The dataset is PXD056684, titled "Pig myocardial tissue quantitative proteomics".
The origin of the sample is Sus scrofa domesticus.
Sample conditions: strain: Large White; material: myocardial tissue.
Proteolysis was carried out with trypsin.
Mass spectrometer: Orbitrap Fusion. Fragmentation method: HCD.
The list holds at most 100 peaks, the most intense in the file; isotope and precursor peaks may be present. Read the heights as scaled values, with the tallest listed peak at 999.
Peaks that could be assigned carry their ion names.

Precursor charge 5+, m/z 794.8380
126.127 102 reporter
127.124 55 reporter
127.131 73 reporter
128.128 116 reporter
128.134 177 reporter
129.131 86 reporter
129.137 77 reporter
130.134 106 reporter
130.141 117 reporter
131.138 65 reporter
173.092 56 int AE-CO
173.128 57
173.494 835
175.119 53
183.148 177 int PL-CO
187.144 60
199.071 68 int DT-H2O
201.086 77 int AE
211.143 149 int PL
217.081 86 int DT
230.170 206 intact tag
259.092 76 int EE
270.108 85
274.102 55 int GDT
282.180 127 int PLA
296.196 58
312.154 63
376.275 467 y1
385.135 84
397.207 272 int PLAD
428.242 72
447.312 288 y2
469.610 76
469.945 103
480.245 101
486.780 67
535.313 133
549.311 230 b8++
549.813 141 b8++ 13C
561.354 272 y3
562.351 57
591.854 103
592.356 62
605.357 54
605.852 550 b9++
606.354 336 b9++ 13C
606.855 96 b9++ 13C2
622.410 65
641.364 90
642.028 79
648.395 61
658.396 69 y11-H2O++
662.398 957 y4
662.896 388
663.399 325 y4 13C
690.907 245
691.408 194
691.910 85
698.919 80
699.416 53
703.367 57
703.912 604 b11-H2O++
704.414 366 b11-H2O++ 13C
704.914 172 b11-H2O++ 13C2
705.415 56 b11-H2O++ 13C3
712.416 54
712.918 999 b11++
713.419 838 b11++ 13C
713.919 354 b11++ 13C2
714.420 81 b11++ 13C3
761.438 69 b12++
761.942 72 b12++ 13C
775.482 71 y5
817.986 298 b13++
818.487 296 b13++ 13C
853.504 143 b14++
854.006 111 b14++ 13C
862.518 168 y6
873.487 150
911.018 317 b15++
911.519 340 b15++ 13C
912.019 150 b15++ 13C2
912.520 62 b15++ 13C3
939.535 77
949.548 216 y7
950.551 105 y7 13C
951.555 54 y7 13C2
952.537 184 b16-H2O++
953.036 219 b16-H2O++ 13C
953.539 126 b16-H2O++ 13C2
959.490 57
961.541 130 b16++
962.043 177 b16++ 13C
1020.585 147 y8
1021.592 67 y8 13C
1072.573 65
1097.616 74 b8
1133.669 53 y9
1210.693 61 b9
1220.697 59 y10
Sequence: (+229.16)-SLREEGPVILTPLADTIAEEGDTISLASSITNAK(+229.16) - 99%
Theoretical neutral mass: 3969.1564 Da | Bonds covered: 18 of 33 | Precursor neutral mass: 3969.154 Da